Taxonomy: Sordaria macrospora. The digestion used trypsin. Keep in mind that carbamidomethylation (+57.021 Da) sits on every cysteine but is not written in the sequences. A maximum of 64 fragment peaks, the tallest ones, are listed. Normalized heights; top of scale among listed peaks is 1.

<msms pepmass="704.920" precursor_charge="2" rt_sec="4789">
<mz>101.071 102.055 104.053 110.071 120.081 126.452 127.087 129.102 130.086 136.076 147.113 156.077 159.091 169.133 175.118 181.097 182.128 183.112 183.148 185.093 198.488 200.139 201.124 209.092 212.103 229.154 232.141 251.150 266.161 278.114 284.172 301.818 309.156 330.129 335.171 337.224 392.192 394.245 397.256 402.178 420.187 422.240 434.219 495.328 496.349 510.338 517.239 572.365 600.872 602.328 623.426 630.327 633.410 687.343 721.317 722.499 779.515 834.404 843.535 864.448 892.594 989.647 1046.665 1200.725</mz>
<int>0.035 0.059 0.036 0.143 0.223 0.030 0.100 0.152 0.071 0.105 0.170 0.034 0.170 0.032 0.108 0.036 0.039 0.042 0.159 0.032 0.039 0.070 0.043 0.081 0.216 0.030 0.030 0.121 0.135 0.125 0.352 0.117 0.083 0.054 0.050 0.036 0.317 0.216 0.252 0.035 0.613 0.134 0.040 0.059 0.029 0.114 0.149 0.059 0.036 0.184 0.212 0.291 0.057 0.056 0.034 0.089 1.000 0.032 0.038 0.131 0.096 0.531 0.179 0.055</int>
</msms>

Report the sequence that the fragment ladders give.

Precursor: m/z 704.920; charge: 2+; neutral mass: 1407.825 Da.

y series (read from the C-terminus; start 19.018, water plus a proton):
y1 147.113: +128.095 = K
y2 284.172: +137.059 = H
y3 397.256: +113.084 = L/I
y4 510.338: +113.082 = L/I
y5 623.426: +113.088 = L/I
y6 722.499: +99.073 = V
y7 779.515: +57.016 = G
y8 892.594: +113.079 = L/I
y9 989.647: +97.053 = P
y10 1046.665: +57.018 = G
MH+ exceeds the last y ion by 362.17, corresponding to a stretch of undetermined residues

b series from the N-terminal end, starting value H+ (1.007):
b2 209.092: +208.085 = tentatively A + H, order unknown
b 420.187: +211.095 = tentatively N + P, order unknown
b 517.239: +97.052 = P
b 630.327: +113.088 = L/I
b 687.343: +57.016 = G

Across the two ladders, b 209.092 to the complement of y 1046.665: 154.08 = tentatively G + P, order unknown

Together the steps give [208.085][154.08]GPLGVLLLHK, with each open stretch written as its mass. L stands for leucine or isoleucine, which have the same mass.

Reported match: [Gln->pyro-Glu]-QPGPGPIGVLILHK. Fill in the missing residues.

208.085: [Gln->pyro-Glu]-QP, 208.085 by calculation
154.08: GP, 154.074 by calculation
The peptide's calculated mass is 1407.824 Da.

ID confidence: 0.99
Explained peaks:
y1: 147.113
y2: 284.172
y3: 397.256
y4: 510.338
y5: 623.426
y6: 722.499
y7: 779.515
y8: 892.594
y9: 989.647
y9^2: 495.328
y10: 1046.665
y11^2: 572.365
y12^2: 600.872
b2: 209.092
b5: 420.187
b6: 517.239
b7: 630.327
b8: 687.343
y1-18: 129.102
y1-17: 130.086
y2-18: 266.161
b5-18: 402.178
a2: 181.097
a5: 392.192
a7: 602.328
int(GPG): 212.103
int(LH): 251.150
int(PGPG): 309.156
int(PGPIG): 422.240
Imm-Q: 101.071
Imm-H: 110.071